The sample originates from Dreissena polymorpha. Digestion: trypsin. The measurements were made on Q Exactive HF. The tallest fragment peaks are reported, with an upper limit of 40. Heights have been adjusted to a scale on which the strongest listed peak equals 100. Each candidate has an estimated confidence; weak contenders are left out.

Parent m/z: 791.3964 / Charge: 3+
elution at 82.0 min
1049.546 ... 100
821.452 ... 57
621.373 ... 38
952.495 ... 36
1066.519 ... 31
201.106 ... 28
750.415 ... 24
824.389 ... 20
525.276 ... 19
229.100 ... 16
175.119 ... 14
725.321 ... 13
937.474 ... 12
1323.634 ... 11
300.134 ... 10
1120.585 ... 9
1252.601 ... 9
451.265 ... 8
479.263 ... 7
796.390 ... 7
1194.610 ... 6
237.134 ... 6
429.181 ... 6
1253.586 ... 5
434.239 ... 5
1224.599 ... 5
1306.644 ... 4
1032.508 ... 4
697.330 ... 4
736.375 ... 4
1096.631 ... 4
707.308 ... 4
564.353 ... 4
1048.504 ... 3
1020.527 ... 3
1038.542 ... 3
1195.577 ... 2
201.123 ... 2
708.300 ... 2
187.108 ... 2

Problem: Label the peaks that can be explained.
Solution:
mz,ion
175.119,y1 +R
451.265,y3 +YL
564.353,y4 +I
621.373,y5 +G
750.415,y6 +E
821.452,y7 +A
952.495,y8 +M
1049.546,y9 +P
525.276,y9 2+
1120.585,y10 +A
725.321,b7
824.389,b8 +V
937.474,b9 +L
1066.519,b10 +E
1252.601,b11 +W
1323.634,b12 +A
434.239,y3-NH3
707.308,b7-H2O
708.300,b7-NH3
1048.504,b10-H2O
697.330,a7
796.390,a8
1224.599,a11
201.106,int(PM-CO)
229.100,int(PM)
237.134,int(HV)
429.181,int(PMAE)
479.263,int(HVLE)

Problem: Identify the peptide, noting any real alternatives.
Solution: TSDNGIHVLEWAPMAEGIYLR, probability 99%

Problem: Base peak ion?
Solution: m/z 1049.546 is due to y9, that is, the last 9 residues (PMAEGIYLR), charge 1+.

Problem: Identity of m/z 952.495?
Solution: The peak at m/z 952.495 comes from y8, that is, the last 8 residues (MAEGIYLR), charge 1+.